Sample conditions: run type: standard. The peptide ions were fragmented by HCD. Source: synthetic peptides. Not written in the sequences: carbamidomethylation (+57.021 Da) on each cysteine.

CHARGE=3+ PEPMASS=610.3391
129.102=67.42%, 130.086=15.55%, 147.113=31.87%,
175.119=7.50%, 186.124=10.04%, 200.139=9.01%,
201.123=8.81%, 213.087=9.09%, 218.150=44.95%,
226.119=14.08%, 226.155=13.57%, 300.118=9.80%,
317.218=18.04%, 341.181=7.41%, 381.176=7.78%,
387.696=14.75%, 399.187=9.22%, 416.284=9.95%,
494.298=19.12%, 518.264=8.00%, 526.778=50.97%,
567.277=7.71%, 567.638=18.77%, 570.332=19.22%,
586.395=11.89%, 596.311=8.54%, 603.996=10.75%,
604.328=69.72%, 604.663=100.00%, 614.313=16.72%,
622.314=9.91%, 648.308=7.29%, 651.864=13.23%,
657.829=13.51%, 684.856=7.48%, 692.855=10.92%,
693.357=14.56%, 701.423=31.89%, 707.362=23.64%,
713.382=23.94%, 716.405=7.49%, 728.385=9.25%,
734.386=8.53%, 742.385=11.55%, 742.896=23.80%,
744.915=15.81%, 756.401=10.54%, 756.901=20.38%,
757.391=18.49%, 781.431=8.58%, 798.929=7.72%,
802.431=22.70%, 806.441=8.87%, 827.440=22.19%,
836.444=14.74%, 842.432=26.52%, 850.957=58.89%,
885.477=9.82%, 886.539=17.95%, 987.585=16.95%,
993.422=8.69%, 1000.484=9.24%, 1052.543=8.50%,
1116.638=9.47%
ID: KPDSVSVETGKDAVVVAK
Assignment confidence: 0.99
Calculated monoisotopic mass: 1827.9942 Da | Mass error: +0.7 ppm
What each peak is:
129.102=67.42% <y1-H2O>, 130.086=15.55% <y1-NH3>, 147.113=31.87% <y1>,
175.119=7.50% <?>, 186.124=10.04% <GK internal>, 200.139=9.01% <y2-H2O>,
201.123=8.81% <y2-NH3>, 213.087=9.09% <PD internal>, 218.150=44.95% <y2>,
226.119=14.08% <?>, 226.155=13.57% <b2>, 300.118=9.80% <PDS internal>,
317.218=18.04% <y3>, 341.181=7.41% <b3>, 381.176=7.78% <?>,
387.696=14.75% <?>, 399.187=9.22% <PDSV internal>, 416.284=9.95% <y4>,
494.298=19.12% <y10++>, 518.264=8.00% <?>, 526.778=50.97% <?>,
567.277=7.71% <?>, 567.638=18.77% <y17+++>, 570.332=19.22% <?>,
586.395=11.89% <y6>, 596.311=8.54% <b6-H2O>, 603.996=10.75% <?>,
604.328=69.72% <precursor-H2O+++>, 604.663=100.00% <precursor-NH3+++>, 614.313=16.72% <b6>,
622.314=9.91% <b12++>, 648.308=7.29% <?>, 651.864=13.23% <y13++>,
657.829=13.51% <b13++>, 684.856=7.48% <?>, 692.855=10.92% <?>,
693.357=14.56% <?>, 701.423=31.89% <y7>, 707.362=23.64% <b14++>,
713.382=23.94% <b7>, 716.405=7.49% <?>, 728.385=9.25% <?>,
734.386=8.53% <?>, 742.385=11.55% <?>, 742.896=23.80% <?>,
744.915=15.81% <y15++>, 756.401=10.54% <?>, 756.901=20.38% <b15++>,
757.391=18.49% <?>, 781.431=8.58% <?>, 798.929=7.72% <?>,
802.431=22.70% <y16++>, 806.441=8.87% <b16++>, 827.440=22.19% <?>,
836.444=14.74% <?>, 842.432=26.52% <b8>, 850.957=58.89% <y17++>,
885.477=9.82% <?>, 886.539=17.95% <y9>, 987.585=16.95% <y10>,
993.422=8.69% <?>, 1000.484=9.24% <b10>, 1052.543=8.50% <?>,
1116.638=9.47% <y11>